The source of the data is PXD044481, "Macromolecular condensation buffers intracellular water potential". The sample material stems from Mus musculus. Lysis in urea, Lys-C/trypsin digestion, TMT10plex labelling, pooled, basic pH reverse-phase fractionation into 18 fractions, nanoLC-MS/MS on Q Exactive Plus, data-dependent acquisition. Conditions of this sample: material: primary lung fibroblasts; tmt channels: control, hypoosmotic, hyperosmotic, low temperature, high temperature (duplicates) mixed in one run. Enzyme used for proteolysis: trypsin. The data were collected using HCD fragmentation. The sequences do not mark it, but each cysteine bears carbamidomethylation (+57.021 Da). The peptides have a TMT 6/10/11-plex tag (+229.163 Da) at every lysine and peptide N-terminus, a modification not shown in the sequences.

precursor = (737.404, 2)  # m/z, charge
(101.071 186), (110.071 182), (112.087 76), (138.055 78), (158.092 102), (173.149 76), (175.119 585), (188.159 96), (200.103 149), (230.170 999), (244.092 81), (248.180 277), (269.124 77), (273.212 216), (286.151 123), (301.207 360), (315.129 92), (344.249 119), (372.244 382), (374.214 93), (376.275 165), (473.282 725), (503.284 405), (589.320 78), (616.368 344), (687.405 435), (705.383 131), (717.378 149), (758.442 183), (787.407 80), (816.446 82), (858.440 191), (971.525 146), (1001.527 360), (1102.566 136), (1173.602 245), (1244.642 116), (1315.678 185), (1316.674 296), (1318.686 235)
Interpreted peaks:
  101.071 immonium Q
  112.087 immonium R-NH3
  158.092 y1-NH3
  175.119 y1
  200.103 int. AQ
  230.170 cleaved tag
  244.092 int. QD
  273.212 a1
  286.151 y2-NH3
  301.207 b1
  315.129 int. AQD
  344.249 a2
  372.244 b2
  374.214 y3
  473.282 y4
  503.284 b3
  616.368 b4
  687.405 b5
  758.442 b6
  787.407 y7
  858.440 y8
  971.525 y9
  1001.527 b8
  1102.566 y10
  1173.602 y11
Assignment: AAMLAAQDVAQR, firm
Mods: only the fixed ones; Molecular formula: C59[13C]4H109N18[15N]O19S; Monoisotopic mass: 1472.7972 Da; Cleavages seen: 9 of 11; Organism: Mus musculus; Residues whose order the peaks leave open: Q7-D8, A10-Q11